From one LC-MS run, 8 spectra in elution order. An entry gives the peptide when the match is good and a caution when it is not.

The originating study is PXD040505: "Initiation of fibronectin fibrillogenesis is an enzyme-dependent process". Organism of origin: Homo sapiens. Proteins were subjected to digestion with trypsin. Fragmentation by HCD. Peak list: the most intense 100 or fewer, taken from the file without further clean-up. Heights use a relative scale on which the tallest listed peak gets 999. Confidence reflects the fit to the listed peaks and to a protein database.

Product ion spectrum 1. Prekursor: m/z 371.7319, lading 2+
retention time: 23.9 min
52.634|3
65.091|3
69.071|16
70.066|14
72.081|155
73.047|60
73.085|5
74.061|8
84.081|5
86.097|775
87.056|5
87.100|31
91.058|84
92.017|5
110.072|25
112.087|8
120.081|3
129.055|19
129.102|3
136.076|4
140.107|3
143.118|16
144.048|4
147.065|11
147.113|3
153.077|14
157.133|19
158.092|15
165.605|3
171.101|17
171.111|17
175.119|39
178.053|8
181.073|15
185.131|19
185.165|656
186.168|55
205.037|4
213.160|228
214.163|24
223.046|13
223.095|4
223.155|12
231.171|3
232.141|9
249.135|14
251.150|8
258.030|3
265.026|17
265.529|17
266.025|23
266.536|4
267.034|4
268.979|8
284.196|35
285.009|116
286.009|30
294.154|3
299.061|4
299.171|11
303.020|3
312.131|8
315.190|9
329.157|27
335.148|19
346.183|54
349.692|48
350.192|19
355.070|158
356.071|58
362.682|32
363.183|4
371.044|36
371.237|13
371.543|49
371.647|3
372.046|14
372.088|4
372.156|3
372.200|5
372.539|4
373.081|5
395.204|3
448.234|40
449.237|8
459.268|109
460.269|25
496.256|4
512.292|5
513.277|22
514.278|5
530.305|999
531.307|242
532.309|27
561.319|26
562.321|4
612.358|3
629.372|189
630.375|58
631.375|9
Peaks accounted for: immonium V 72.081, immonium V M+1 73.085, immonium L/I 86.097, immonium N 87.056, immonium L/I M+1 87.100, immonium R-NH3 112.087, internal-VA-CO 143.118, y(1)-NH3 158.092, internal-VA 171.111, y(1) 175.119, a(2) 185.165, a(2) M+1 186.168, b(2) 213.160, b(2) M+1 214.163, y(2) 232.141, b(3) 284.196, internal-ALN 299.171, y(6)^2 315.190, y(3)-NH3 329.157, y(3) 346.183, y(4) 459.268, y(4) M+1 460.269, y(5)-NH3 513.277, y(5)-NH3 M+1 514.278, y(5) 530.305, y(5) M+1 531.307, y(5) M+2 532.309, y(6) 629.372, y(6) M+1 630.375, y(6) M+2 631.375
Ranked matches:
1) IVALNGR (prob. 0.98)
Calculated monoisotopic mass: 741.4497 Da
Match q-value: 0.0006
Specificity: one end was not made by the enzyme
Residues whose order the peaks leave open: none

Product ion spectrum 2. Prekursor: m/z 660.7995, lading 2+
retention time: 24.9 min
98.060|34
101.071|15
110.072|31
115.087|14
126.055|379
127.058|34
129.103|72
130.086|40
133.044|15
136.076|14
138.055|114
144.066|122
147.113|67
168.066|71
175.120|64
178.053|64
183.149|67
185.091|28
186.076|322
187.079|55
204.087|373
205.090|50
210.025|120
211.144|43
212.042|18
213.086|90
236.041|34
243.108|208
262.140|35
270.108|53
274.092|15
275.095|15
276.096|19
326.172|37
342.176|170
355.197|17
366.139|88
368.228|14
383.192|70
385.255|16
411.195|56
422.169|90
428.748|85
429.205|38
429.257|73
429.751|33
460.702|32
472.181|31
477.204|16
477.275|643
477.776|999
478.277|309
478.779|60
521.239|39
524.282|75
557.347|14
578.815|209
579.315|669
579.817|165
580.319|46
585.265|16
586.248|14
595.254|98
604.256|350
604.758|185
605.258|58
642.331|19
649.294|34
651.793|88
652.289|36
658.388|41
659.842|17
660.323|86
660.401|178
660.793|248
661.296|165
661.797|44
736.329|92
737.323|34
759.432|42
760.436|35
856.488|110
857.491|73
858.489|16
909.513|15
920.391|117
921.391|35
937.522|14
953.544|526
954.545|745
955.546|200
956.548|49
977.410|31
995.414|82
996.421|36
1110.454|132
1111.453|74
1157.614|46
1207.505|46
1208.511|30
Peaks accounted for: immonium Q 101.071, y(1)-H2O 129.103, y(1)-NH3 130.086, immonium C(cam) 133.044, y(1) 147.113, a(2) 183.149, b(2) 211.144, y(2) 262.140, b(3) 326.172, a(4) 355.197, b(4) 383.192, y(3) 422.169, y(7)-H2O^2 460.702, y(4) 521.239, b(5) 585.265, y(10)-H2O^2 595.254, y(10)^2 604.256, y(10)^2 M+1 604.758, y(10)^2 M+2 605.258, y(5) 649.294, parent-H2O^2 651.793, parent-H2O^2 M+1 652.289, y(6) 736.329, y(7)-H2O 920.391, y(7)-H2O M+1 921.391, y(8)-H2O 977.410, y(9) 1110.454, y(9) M+1 1111.453, y(10) 1207.505, y(10) M+1 1208.511
Ranked matches:
1) LPDGW(+15.99)SQVC(+57.02)DK (prob. 0.75)

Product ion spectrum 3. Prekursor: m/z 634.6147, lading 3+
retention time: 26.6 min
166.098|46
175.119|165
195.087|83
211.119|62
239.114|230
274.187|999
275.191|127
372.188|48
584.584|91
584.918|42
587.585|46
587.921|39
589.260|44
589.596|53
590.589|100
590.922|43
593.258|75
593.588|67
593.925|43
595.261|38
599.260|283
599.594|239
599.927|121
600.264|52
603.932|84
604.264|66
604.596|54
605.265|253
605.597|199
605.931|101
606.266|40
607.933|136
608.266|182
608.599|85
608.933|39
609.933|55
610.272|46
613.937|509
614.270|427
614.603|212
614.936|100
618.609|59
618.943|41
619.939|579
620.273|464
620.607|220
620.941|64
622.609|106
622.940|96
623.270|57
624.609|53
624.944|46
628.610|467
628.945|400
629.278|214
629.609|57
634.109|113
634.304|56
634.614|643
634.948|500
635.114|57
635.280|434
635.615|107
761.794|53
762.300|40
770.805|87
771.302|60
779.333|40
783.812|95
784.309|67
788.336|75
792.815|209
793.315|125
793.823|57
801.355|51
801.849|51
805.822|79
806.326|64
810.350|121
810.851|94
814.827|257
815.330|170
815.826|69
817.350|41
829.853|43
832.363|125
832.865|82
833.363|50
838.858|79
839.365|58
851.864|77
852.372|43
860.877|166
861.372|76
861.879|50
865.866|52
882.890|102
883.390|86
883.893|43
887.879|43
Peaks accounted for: none
Ranked matches: no reliable match

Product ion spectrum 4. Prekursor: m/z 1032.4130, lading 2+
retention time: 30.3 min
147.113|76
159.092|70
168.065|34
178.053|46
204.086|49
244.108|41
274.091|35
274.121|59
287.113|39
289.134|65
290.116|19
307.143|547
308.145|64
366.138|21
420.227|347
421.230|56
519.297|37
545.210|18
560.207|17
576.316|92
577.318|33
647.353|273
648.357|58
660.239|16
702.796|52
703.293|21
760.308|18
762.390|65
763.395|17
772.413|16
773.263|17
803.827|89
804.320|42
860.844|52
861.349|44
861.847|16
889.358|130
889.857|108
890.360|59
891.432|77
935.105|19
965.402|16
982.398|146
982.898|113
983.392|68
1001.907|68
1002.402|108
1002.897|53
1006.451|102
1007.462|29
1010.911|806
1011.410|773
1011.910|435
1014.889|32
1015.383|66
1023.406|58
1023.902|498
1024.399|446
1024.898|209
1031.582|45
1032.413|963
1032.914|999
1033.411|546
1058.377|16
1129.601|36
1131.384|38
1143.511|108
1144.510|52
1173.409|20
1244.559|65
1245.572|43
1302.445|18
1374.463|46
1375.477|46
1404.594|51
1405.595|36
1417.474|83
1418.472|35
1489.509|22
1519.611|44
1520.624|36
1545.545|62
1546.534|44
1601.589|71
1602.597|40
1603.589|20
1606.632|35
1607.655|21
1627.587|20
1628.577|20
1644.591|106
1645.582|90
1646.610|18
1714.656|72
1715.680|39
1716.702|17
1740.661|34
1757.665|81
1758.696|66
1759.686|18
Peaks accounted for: y(1) 147.113, immonium W 159.092, internal-WG 244.108, internal-IC(+57.02) 274.121, b(2) 287.113, y(2)-H2O 289.134, y(2)-NH3 290.116, y(2) 307.143, y(2) M+1 308.145, y(3) 420.227, y(3) M+1 421.230, y(4) 519.297, b(5) 545.210, y(5) 576.316, y(5) M+1 577.318, y(6) 647.353, y(6) M+1 648.357, b(6) 660.239, y(12)^2 702.796, y(12)^2 M+1 703.293, y(13)^2 760.308, y(7) 762.390, y(7) M+1 763.395, b(14)^2 773.263, y(14)^2 803.827, y(15)^2 860.844, y(15)^2 M+1 861.349, y(15)^2 M+2 861.847, y(16)^2 889.358, y(16)^2 M+1 889.857, y(16)^2 M+2 890.360, y(8) 891.432, y(17)^2 982.398, y(17)^2 M+1 982.898, y(17)^2 M+2 983.392, y(9) 1006.451, y(9) M+1 1007.462, parent-H2O^2 1023.406, parent-NH3^2 1023.902, parent-NH3^2 M+1 1024.399, parent-NH3^2 M+2 1024.898, parent^2 1032.413, parent^2 M+1 1032.914, parent^2 M+2 1033.411, b(9) 1058.377, y(10) 1143.511, y(10) M+1 1144.510, b(10) 1173.409, y(11) 1244.559, y(11) M+1 1245.572, b(11) 1302.445, y(12) 1404.594, y(12) M+1 1405.595, b(12) 1417.474, b(12) M+1 1418.472, y(13) 1519.611, y(13) M+1 1520.624, b(14) 1545.545, y(14) 1606.632, b(15)-NH3 1627.587, b(15)-NH3 M+1 1628.577, b(15) 1644.591, b(15) M+1 1645.582, b(16)-NH3 1740.661, b(16) 1757.665
Ranked matches:
1) (+43.01)-GWGNSDC(+57.02)THDEDAGVIC(+57.02)K (prob. 0.80)

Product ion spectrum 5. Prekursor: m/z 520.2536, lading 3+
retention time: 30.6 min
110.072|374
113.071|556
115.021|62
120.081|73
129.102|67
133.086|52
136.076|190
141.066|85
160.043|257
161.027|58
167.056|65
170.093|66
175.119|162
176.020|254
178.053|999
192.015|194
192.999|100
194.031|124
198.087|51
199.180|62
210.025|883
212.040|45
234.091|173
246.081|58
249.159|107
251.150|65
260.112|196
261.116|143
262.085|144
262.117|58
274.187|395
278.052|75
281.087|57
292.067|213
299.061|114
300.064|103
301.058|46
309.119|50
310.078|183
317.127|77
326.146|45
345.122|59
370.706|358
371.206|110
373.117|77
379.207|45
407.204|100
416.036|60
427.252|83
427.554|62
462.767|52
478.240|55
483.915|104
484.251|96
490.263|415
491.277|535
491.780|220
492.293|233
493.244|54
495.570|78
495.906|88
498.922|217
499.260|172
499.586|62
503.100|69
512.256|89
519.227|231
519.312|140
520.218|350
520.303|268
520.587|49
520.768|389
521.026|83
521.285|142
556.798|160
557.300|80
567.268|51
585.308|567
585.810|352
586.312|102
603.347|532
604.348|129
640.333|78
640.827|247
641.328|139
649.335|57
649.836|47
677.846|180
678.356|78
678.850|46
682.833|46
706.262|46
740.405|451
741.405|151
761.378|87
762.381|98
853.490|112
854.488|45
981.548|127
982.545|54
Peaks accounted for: immonium H 110.072, y(1) 175.119, b(2)-CH4SO 198.087, a(2) 234.091, internal-IH 251.150, b(2) 262.085, y(2) 274.187, internal-QGM 317.127, b(3)-CH4SO 326.146, y(6)^2 370.706, y(6)^2 M+1 371.206, b(3)-NH3 373.117, internal-GAIH 379.207, y(7)^2 427.252, y(8)^2 462.767, y(4) 490.263, y(9)^2 491.277, y(9)^2 M+1 491.780, parent-CH4SO^3 498.922, parent-CH4SO^3 M+1 499.260, y(10)^2 556.798, y(10)^2 M+1 557.300, y(11)^2 585.308, y(11)^2 M+1 585.810, y(11)^2 M+2 586.312, y(5) 603.347, y(5) M+1 604.348, y(12)-H2O^2 640.333, y(12)-NH3^2 640.827, y(12)-NH3^2 M+1 641.328, y(12)^2 649.335, y(12)^2 M+1 649.836, y(13)^2 677.846, b(7) 706.262, y(6) 740.405, y(6) M+1 741.405, y(7) 853.490, y(7) M+1 854.488, y(9) 981.548, y(9) M+1 982.545
Ranked matches:
1) (+57.02)-M(+15.99)GQGMGAIHLSEVR (prob. 0.90)
Calculated monoisotopic mass: 1557.7392 Da
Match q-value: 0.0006
Residues whose order the peaks leave open: S11-E12

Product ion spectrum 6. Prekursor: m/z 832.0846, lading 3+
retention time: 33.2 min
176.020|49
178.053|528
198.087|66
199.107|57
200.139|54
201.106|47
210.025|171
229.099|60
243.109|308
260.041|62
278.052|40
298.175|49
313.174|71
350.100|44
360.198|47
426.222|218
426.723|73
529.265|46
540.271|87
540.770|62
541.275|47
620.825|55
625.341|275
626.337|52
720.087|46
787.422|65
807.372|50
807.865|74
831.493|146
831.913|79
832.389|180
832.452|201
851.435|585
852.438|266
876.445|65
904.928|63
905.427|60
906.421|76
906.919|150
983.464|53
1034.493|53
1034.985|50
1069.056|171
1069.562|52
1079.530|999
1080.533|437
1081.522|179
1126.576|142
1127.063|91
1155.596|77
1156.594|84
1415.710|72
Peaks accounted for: internal-PM-CO 201.106, internal-PM 229.099, b(2) 243.109, internal-PLS 298.175, y(6)^2 313.174, y(8)^2 426.222, y(8)^2 M+1 426.723, b(9)^2 529.265, b(5) 540.271, b(5) M+1 541.275, y(6) 625.341, y(8) 851.435, y(8) M+1 852.438, b(8)-H2O 876.445, y(20)-H2O^2 1069.056, y(20)-H2O^2 M+1 1069.562, y(10) 1079.530, y(10) M+1 1080.533, y(21)^2 1126.576, b(10) 1156.594, b(13) 1415.710
Ranked matches:
1) (+57.02)-GQPLSPEKYVTSAPMPEPQAPGR (prob. 0.35)

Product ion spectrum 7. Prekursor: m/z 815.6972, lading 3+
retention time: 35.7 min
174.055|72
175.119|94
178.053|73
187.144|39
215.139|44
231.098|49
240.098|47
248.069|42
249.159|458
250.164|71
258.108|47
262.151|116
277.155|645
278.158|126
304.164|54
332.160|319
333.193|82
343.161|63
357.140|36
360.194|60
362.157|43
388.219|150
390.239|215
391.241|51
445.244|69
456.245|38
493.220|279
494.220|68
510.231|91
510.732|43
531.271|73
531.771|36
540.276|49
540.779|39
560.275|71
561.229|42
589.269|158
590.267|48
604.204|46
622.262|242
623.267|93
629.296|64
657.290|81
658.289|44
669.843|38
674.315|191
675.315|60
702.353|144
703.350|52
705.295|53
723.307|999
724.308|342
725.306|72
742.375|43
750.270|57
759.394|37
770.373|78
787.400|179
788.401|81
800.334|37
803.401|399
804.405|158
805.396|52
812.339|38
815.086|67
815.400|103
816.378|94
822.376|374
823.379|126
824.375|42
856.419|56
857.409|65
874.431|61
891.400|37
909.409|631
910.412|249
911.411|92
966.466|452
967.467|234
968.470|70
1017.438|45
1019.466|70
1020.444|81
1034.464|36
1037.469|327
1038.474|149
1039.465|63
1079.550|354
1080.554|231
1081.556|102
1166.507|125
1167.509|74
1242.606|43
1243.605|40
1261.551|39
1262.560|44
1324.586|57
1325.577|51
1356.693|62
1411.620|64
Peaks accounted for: y(1) 175.119, internal-TE 231.098, internal-EQ-H2O 240.098, internal-SC(+57.02) 248.069, internal-EQ 258.108, y(2) 262.151, a(2) 304.164, b(2) 332.160, y(3) 333.193, internal-LDN 343.161, y(6)^2 362.157, b(3) 445.244, internal-LDNL 456.245, y(4) 493.220, y(4) M+1 494.220, y(9)-H2O^2 510.231, y(9)-H2O^2 M+1 510.732, b(4) 560.275, internal-W(+31.99)LDN 561.229, y(5) 622.262, y(5) M+1 623.267, b(5)-NH3 657.290, b(5)-NH3 M+1 658.289, b(5) 674.315, b(5) M+1 675.315, y(6)-H2O 705.295, y(6) 723.307, y(6) M+1 724.308, y(6) M+2 725.306, b(6)-NH3 770.373, b(6) 787.400, b(6) M+1 788.401, y(7) 822.376, y(7) M+1 823.379, y(7) M+2 824.375, b(7)-H2O 856.419, b(7)-NH3 857.409, b(7) 874.431, y(8)-H2O 891.400, y(8) 909.409, y(8) M+1 910.412, y(8) M+2 911.411, b(8)-NH3 1017.438, y(9)-H2O 1019.466, y(9)-NH3 1020.444, b(8) 1034.464, y(9) 1037.469, y(9) M+1 1038.474, y(10) 1166.507, y(10) M+1 1167.509, b(11)-H2O 1261.551, b(11)-H2O M+1 1262.560, y(12) 1324.586, y(13) 1411.620
Ranked matches:
1) IW(+31.99)LDNLSC(+57.02)SGTEQSVTEC(+57.02)ASR (prob. 0.90)
Calculated monoisotopic mass: 2444.0584 Da
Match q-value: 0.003
Residues whose order the peaks leave open: I1-W2, G10-T11

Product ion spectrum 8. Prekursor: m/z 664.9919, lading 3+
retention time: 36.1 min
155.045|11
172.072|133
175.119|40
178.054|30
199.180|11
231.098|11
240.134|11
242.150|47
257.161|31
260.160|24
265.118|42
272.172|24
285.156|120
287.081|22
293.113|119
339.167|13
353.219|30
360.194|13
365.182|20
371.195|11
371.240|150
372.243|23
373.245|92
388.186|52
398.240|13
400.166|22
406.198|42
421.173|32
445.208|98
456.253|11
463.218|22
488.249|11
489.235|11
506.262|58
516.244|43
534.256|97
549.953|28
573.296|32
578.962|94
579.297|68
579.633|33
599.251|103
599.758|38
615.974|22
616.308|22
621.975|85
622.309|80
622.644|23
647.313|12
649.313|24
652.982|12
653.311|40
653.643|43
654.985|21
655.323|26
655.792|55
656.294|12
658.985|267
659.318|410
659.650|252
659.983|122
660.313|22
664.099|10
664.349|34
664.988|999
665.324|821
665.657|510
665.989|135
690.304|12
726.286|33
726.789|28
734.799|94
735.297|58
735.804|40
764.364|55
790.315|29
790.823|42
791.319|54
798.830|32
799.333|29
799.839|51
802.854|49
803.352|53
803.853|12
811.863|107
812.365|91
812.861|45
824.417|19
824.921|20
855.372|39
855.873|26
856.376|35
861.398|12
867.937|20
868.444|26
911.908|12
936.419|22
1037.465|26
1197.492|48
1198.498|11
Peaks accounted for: none
Ranked matches: no reliable match